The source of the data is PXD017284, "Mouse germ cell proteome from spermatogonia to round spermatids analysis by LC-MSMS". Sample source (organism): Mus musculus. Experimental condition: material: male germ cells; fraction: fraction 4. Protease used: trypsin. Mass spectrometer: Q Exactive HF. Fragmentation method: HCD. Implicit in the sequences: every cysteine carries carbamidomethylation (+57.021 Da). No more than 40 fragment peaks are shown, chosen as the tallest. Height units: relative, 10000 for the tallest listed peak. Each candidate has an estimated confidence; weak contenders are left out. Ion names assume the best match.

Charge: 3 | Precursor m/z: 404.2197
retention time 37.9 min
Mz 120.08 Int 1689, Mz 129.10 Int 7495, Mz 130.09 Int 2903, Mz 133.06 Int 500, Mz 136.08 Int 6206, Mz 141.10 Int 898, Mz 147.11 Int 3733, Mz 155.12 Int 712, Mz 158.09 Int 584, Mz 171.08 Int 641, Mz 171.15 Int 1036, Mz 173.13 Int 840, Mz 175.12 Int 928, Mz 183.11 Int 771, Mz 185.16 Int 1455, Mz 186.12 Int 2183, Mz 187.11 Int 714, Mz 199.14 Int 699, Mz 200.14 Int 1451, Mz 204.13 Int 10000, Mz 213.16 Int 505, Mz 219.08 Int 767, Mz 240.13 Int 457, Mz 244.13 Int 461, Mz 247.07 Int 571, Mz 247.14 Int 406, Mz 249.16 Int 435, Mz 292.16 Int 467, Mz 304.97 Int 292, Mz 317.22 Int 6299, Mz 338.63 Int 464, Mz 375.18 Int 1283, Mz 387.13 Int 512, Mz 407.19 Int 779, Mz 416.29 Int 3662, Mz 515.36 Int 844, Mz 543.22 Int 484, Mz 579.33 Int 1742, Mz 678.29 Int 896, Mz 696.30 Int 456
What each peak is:
y1-H2O	129.10
y1-NH3	130.09
Imm-Y	136.08
y1	147.11
internal-VV-CO	171.15
internal-VL-CO	185.16
y2-H2O	186.12
y2-NH3	187.11
internal-VV	199.14
y2	204.13
internal-VL	213.16
internal-DM-CO	219.08
internal-KD	244.13
internal-DM	247.07
b2	292.16
y3	317.22
b3	407.19
y4	416.29
y5	515.36
b6-H2O	678.29
b6	696.30
Proposed sequence: YKDMGTVVLGK (prob. 0.99)
Chemical formula: C54H91N13O16S
Precursor mass error: -4.5 ppm
Intensity explained: 78%
Backbone bonds with an ion: 7 of 10
Residues the ladder does not order: Y1-K2, M4-T6